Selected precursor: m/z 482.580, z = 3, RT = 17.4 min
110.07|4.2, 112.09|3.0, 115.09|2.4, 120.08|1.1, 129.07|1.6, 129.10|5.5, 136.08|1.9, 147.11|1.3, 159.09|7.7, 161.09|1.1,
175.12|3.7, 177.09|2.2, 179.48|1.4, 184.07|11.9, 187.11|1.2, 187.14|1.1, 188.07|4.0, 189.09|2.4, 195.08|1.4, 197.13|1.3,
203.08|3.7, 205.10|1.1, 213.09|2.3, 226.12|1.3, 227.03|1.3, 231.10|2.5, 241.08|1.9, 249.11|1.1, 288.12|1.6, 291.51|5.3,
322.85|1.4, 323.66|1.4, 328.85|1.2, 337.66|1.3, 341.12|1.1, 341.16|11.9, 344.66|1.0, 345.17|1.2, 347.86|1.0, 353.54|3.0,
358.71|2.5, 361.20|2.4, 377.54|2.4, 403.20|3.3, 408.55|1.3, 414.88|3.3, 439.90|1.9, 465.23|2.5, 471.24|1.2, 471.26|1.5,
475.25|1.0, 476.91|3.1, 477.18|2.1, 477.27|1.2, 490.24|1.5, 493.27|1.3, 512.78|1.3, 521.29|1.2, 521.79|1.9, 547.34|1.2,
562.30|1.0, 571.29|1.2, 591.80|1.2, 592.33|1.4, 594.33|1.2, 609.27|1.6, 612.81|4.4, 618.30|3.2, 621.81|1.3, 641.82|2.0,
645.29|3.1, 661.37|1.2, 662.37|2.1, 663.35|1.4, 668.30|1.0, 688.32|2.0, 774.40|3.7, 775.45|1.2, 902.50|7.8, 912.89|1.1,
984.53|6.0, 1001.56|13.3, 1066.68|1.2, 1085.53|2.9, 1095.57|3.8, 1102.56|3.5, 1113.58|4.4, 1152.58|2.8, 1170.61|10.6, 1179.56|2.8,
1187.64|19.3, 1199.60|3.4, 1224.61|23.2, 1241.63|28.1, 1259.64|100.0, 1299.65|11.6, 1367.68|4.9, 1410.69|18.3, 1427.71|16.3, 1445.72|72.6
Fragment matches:
205.10 y1+
361.20 y2+
490.24 y3+
618.30 y4+
774.40 y5+
902.50 y6+
353.54 y7+++
1187.64 y8+
594.33 y8++
1085.53 b8+
1241.63 b9+
521.29 y7-NH3++
1170.61 y8-NH3+
1299.65 y9-NH3+
241.08 b2-H2O+
1224.61 b9-NH3+
612.81 b9-NH3++
231.10 a2+
476.91 p-NH3+++
1445.72 p+
112.09 imm. R-NH3
159.09 imm. W
Proposed peptide: EEERKRQERW, 0.99
Monoisotopic mass: 1444.7171 Da
Intensity explained: 40%
From protein: LIM domain only protein 7 (LMO7, Q8WWI1)
Taxon: Homo sapiens
Order not shown by the fragments: none

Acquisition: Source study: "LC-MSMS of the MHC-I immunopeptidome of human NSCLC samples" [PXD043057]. Sample: Homo sapiens. Protease treatment was omitted before the peptides were measured. The instrument used was orbitrap.